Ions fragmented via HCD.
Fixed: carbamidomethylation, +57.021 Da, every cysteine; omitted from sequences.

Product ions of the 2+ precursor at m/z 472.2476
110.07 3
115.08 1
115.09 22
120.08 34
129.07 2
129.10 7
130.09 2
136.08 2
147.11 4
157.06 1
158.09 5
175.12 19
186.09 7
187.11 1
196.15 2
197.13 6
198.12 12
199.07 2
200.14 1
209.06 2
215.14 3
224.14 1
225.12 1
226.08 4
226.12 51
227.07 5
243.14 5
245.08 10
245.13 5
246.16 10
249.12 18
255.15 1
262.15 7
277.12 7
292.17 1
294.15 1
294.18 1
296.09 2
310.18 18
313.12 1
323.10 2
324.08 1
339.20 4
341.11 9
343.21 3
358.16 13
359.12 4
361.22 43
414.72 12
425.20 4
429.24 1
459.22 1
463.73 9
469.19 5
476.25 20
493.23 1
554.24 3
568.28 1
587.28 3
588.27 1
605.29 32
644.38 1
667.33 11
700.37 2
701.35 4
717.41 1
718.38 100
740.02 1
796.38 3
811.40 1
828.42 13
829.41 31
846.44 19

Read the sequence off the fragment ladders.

Precursor m/z 472.2476 at 2+ works out to 942.481 Da neutral mass.

With water plus a proton (19.018) as the starting point, the y ladder from the C-terminus reads:
y1 175.12: +156.10 = R
y2 262.15: +87.03 = S
y3 361.22: +99.07 = V
y4 476.25: +115.03 = D
y5 605.29: +129.04 = E
y6 718.38: +113.09 = L/I
y7 846.44: +128.06 = Q
From the final y ion to the full peptide (MH+): 97.05 = P

b series read N-terminus first; origin at a proton (1.007):
b2 226.12: +225.11 = perhaps P + Q (order unknown)
b3 339.20: +113.08 = L/I

The peptide in the match is PQLEDVSR, at 942.477 Da by calculation. The steps do not tell L from I, so the letters chosen there are not shown by the ladders.

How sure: high, 99%
Assigned peaks: y_6 at 718.38; b_2 at 226.12; y_3 at 361.22; y_5 at 605.29; y_7-NH3 at 829.41; y_4 at 476.25; y_7 at 846.44; y_1 at 175.12; y_7-H2O at 828.42; int(LED) at 358.16; a_2 at 198.12; y_7-H2O(2+) at 414.72; int(ED) at 245.08; parent-NH3(2+) at 463.73; y_2 at 262.15; y_2-NH3 at 245.13; y_1-NH3 at 158.09; int(ED-H2O) at 227.07; int(LE) at 243.14; b_3 at 339.20; y_6-NH3 at 701.35; int(LE-CO) at 215.14; y_5-H2O at 587.28; y_3-H2O at 343.21; y_6-H2O at 700.37; y_5-H2O(2+) at 294.15; int(LE-H2O) at 225.12; y_4-NH3 at 459.22; int(VS) at 187.11